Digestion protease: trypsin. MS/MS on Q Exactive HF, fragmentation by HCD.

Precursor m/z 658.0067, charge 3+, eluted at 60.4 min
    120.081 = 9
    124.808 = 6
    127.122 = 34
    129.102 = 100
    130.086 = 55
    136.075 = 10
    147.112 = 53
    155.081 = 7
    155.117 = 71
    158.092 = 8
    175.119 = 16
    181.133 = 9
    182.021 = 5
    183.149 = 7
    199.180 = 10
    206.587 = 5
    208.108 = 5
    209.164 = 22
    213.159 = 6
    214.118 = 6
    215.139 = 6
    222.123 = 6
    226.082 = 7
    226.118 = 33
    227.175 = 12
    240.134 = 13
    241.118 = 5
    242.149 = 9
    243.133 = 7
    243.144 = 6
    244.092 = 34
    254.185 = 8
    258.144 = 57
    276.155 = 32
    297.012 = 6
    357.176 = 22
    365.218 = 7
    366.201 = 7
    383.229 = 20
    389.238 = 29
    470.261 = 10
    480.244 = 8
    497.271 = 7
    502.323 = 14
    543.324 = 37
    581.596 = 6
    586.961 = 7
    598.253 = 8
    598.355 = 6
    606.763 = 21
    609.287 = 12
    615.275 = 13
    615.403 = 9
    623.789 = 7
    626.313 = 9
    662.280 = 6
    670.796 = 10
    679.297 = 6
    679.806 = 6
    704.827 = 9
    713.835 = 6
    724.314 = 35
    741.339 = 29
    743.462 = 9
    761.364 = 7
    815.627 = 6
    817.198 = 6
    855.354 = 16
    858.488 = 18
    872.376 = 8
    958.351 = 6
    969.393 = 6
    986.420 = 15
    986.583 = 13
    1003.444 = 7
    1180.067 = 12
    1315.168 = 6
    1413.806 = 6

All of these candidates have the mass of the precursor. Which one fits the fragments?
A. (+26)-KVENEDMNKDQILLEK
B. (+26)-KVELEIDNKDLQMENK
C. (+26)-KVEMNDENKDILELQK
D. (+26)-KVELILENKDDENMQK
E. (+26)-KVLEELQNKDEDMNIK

Final answer: A, (+26)-KVENEDMNKDQILLEK.

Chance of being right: 90%
Annotated peaks: 147.112 y1, 276.155 y2, 389.238 y3, 502.323 y4, 615.403 y5, 743.462 y6, 858.488 y7, 986.583 y8, 155.117 b1, 254.185 b2, 383.229 b3, 497.271 b4, 626.313 b5, 741.339 b6, 872.376 b7, 986.420 b8, 615.275 b10(2+), 679.297 b11(2+), 129.102 y1-H2O, 130.086 y1-NH3, 258.144 y2-H2O, 365.218 b3-H2O, 366.201 b3-NH3, 480.244 b4-NH3, 240.134 b4-H2O(2+), 609.287 b5-NH3, 724.314 b6-NH3, 855.354 b7-NH3, 969.393 b8-NH3, 606.763 b10-NH3(2+), 670.796 b11-NH3(2+), 127.122 a1, 199.180 int(IL-CO), 215.139 int(LE-CO), 226.082 int(EN-H2O), 227.175 int(IL), 242.149 int(QI), 243.133 int(LE), 243.144 int(NK), 244.092 int(EN), 357.176 int(DQI), 470.261 int(DQIL)